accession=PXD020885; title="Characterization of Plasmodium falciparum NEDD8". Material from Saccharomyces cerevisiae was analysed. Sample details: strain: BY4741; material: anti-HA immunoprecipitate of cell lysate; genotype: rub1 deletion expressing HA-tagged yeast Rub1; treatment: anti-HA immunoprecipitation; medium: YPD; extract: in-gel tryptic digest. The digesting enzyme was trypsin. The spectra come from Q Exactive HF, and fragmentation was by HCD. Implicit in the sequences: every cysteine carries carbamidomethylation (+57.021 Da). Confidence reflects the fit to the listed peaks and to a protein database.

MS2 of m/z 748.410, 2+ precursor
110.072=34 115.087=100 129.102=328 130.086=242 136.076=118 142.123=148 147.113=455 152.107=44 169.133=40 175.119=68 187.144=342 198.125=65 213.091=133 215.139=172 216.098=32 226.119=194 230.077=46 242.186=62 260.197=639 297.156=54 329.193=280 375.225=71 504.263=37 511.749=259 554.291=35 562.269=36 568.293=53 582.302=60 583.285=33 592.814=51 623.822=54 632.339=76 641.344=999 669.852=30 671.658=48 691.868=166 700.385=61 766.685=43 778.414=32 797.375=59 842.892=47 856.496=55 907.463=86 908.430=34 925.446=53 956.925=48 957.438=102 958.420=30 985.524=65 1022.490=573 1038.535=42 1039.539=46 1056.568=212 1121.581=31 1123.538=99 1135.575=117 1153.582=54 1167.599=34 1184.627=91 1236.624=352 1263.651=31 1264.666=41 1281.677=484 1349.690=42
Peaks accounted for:
y1 +K 147.113
y2 +L 260.197
y3 +D 375.225
y4 +E 504.263
y6 +PV 700.385
y7 +R 856.496
y8 +E 985.524
y9 +A 1056.568
y10 +Q 1184.627
y10(2+) 592.814
y11 +P 1281.677
y11(2+) 641.344
y12(2+) +T 691.868
b2 +IT 215.139
b10 1121.581
b11 +D 1236.624
b12 +L 1349.690
y1-18 129.102
y1-17 130.086
y2-18 242.186
y9-17 1039.539
y10-17 1167.599
y11-17 1264.666
y11-18(2+) 632.339
b7-18 778.414
a2 187.144
internal PQ-28 198.125
internal PQ 226.119
internal PQA 297.156
internal PQAER 582.302
Interpretation: ITPQAERPVEDLK [very strong]
Formula: C65H110N18O22
Calculated monoisotopic mass: 1494.8042 Da
Bonds covered: 11 of 12
Protein: Alpha-ketoglutarate-dependent sulfonate dioxygenase (JLP1, Q12358)
Organism: Saccharomyces cerevisiae
Order not shown by the fragments: P8-V9